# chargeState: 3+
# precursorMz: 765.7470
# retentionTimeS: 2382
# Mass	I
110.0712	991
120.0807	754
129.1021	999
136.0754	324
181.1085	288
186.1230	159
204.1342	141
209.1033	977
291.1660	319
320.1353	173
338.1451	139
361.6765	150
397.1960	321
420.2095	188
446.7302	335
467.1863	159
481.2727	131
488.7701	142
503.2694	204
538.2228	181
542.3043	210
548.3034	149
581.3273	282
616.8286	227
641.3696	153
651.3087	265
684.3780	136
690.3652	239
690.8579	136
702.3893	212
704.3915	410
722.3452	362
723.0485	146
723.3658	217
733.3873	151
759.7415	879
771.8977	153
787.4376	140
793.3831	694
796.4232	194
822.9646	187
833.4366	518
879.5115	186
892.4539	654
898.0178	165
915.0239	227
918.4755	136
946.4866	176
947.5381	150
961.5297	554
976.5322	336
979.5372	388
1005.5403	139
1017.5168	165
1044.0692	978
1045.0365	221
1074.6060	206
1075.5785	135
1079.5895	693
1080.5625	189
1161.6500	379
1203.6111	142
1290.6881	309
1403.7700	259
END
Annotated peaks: {"y1-H2O": 129.1021, "imm(H)": 110.0712, "y20(2+)": 1044.0692, "b2": 209.1033, "precursor-H2O(3+)": 759.7415, "b8": 793.3831, "y21(2+)": 1079.5895, "b9": 892.4539, "y9": 961.5297, "y8": 833.4366, "y7": 704.3915, "y19(2+)": 979.5372, "y11": 1161.6500, "b7": 722.3452, "b9(2+)": 446.7302, "b8(2+)": 397.1960, "y3": 291.1660, "y12": 1290.6881, "a2": 181.1085, "y11(2+)": 581.3273, "b6": 651.3087, "y13": 1403.7700, "y18(2+)": 915.0239, "y13(2+)": 702.3893, "y10": 1074.6060, "b10(2+)": 503.2694, "b15(2+)": 796.4232, "y4": 420.2095, "y16(2+)": 822.9646, "y17(2+)": 879.5115, "b5": 538.2228, "b3-H2O": 320.1353, "y2-H2O": 186.1230, "b4": 467.1863, "b7(2+)": 361.6765, "y5": 548.3034, "b12-H2O": 1203.6111, "y2": 204.1342, "y15(2+)": 787.4376, "b3": 338.1451, "b10": 1005.5403, "y9(2+)": 481.2727}
Peptide: HAEEALAAVLESIKEGVKESGK
Match probability: 0.99
Modifications: none | Cleavages seen: 19 of 21 | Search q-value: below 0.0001 | Protein: Histone family protein DNA-binding protein (Amuc_1896, B2UNJ4) | Location: 22-43 | Taxon: Akkermansia muciniphila

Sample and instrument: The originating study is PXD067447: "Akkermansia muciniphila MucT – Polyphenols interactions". The sample is from Akkermansia muciniphila ATCC BAA-835. Sample conditions: strain: MucT (ATCC BAA-835); material: cells; medium: basal medium; treatment: vehicle control; time: 21 h. Peptides were generated by digestion with trypsin. Recorded with HCD fragmentation (instrument: Orbitrap Exploris 480).